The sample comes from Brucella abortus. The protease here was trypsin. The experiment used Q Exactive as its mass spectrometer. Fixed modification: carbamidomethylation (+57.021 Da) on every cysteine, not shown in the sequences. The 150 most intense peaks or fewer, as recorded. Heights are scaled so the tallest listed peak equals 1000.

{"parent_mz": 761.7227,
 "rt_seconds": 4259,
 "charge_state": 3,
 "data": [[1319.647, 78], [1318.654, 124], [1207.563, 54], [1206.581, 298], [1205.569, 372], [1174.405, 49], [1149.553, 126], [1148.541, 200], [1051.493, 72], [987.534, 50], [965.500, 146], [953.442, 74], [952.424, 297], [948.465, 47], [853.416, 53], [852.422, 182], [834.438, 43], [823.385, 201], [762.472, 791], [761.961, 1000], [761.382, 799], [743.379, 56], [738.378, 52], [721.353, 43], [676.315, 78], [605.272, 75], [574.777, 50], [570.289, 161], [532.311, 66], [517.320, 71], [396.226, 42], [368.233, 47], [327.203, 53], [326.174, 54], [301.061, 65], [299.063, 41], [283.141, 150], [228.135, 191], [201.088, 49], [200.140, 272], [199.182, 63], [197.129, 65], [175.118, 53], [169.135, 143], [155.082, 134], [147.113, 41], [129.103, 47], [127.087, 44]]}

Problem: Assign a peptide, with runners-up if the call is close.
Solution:
1) NLVNEPANILGPVEFAEEAEK	confident

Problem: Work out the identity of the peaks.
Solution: GP-CO internal = 127.087, y1-H2O = 129.103, y1 = 147.113, GP internal = 155.082, PV-CO internal = 169.135, PV internal = 197.129, a2 = 200.140, AE internal = 201.088, b2 = 228.135, PAN internal = 283.141, PVE internal = 326.174, b3 = 327.203, PANI internal = 396.226, b5 = 570.289, y10(2+) = 574.777, y5 = 605.272, y6 = 676.315, b7-NH3 = 721.353, b7 = 738.378, y7 = 823.385, b8 = 852.422, y8 = 952.424, b9 = 965.500, y9 = 1051.493, y10 = 1148.541, y10 isotope = 1149.553, y11 = 1205.569, y11 isotope = 1206.581, y12 = 1318.654, y12 isotope = 1319.647

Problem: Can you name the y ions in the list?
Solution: y1, y5, y6, y7, y8, y9, y10, y11 and y12.

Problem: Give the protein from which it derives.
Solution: Probable cytosol aminopeptidase (pepA, Q57E51), residues 186 to 206.

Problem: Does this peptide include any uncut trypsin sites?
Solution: None.